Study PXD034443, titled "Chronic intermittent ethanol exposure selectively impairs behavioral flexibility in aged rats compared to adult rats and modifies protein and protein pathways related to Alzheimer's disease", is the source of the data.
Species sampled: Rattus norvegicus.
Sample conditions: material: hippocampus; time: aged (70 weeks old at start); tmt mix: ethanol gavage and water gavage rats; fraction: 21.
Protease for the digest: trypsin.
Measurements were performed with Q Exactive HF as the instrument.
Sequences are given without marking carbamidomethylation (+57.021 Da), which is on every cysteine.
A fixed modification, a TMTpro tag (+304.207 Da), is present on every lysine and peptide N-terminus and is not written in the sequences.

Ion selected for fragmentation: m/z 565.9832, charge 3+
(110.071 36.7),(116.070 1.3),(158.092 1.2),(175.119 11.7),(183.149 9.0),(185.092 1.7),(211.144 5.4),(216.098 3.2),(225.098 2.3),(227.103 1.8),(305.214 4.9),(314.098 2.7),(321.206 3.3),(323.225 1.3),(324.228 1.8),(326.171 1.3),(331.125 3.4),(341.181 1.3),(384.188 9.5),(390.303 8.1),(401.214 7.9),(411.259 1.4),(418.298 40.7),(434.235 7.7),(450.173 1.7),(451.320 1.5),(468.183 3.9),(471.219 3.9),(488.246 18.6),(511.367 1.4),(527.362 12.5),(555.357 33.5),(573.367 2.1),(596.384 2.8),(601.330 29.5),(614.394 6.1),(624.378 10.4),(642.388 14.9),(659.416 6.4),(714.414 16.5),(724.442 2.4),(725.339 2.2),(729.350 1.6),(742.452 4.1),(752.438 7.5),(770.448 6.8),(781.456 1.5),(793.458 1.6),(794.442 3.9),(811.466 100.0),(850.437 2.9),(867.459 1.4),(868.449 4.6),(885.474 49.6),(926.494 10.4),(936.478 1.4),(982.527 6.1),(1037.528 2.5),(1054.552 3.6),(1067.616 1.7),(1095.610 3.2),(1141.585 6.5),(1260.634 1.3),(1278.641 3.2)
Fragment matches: 175.119 [y1 +R], 401.214 [y3 +PE], 488.246 [y4 +S], 601.330 [y5 +L], 714.414 [y6 +L], 811.466 [y7 +P], 926.494 [y8 +D], 1054.552 [y9 +Q], 1141.585 [y10 +S], 1278.641 [y11 +H], 418.298 [b1 +L], 555.357 [b2 +H], 642.388 [b3 +S], 770.448 [b4 +Q], 885.474 [b5 +D], 982.527 [b6 +P], 1095.610 [b7 +L], 158.092 [y1-NH3], 384.188 [y3-NH3], 471.219 [y4-NH3], 793.458 [y7-H2O], 794.442 [y7-NH3], 1037.528 [y9-NH3], 1260.634 [y11-H2O], 624.378 [b3-H2O], 752.438 [b4-H2O], 867.459 [b5-H2O], 868.449 [b5-NH3], 434.235 [b5-H2O++], 390.303 [a1], 527.362 [a2], 614.394 [a3], 742.452 [a4], 1067.616 [a7], 183.149 [int. PL-CO], 185.092 [int. SP], 211.144 [int. PL], 216.098 [int. SQ], 225.098 [int. HS], 227.103 [int. PE], 324.228 [int. PLL], 326.171 [int. DPL], 331.125 [int. SQD], 411.259 [int. PLLS], 468.183 [int. HSQD], 110.071 [imm(H)], 305.214 [intact tag]
Proposed sequence: LHSQDPLLSPER
Probability: 99%
Elemental formula: C68[13C]7H123N19[15N]2O23
Error: +0.1 ppm
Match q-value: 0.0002
Precursor neutral mass: 1694.928 Da
Residues whose order the peaks leave open: P10-E11